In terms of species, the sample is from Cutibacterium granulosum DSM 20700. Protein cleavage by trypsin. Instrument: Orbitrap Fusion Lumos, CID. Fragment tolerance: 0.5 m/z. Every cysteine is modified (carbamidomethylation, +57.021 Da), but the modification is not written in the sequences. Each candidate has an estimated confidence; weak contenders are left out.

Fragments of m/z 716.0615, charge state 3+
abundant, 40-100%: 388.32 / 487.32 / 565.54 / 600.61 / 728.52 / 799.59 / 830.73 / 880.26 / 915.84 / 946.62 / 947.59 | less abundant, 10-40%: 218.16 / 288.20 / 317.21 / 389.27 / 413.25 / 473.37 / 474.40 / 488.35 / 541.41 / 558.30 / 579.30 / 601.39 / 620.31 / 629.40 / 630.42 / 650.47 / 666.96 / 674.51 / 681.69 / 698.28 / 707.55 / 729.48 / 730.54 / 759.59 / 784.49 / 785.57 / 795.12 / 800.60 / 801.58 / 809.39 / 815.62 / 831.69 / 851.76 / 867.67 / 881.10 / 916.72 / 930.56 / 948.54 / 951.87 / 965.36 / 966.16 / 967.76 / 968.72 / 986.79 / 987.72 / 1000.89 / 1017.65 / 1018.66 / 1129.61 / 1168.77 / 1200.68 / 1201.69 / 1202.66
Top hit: MLAELAVSDQAAFAQLVAVAK
Reliability: 0.99
Other possibilities: none close
PTMs: none; Chemical formula: C96H160N24O29S; Error: +5.7 ppm; Share of listed intensity explained: 67%; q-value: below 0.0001; Protein match: Large ribosomal subunit protein bL20 (rplT, U1F8W7); Residues: 94-114; Organism: Cutibacterium granulosum
Fragment annotation:
218.16  y(2)
317.21  y(3)
388.32  y(4)
487.32  y(5)
600.61  y(6)
728.52  y(7)
799.59  y(8)
946.62  y(9)
1017.65  y(10)
759.59  y(15)^2
795.12  y(16)^2
851.76  y(17)^2
951.87  y(19)^2
558.30  b(5)
629.40  b(6)
815.62  b(8)
930.56  b(9)
1129.61  b(11)
565.54  b(11)^2
1200.68  b(12)
674.51  b(13)^2
830.73  b(16)^2
880.26  b(17)^2
965.36  b(19)^2
1000.89  b(20)^2
288.20  a(3)
915.84  b(18)^2 or y(18)^2
389.27  y(4)+i
488.35  y(5)+i
630.42  b(6)+i
729.48  y(7)+i
800.60  y(8)+i
1201.69  b(12)+i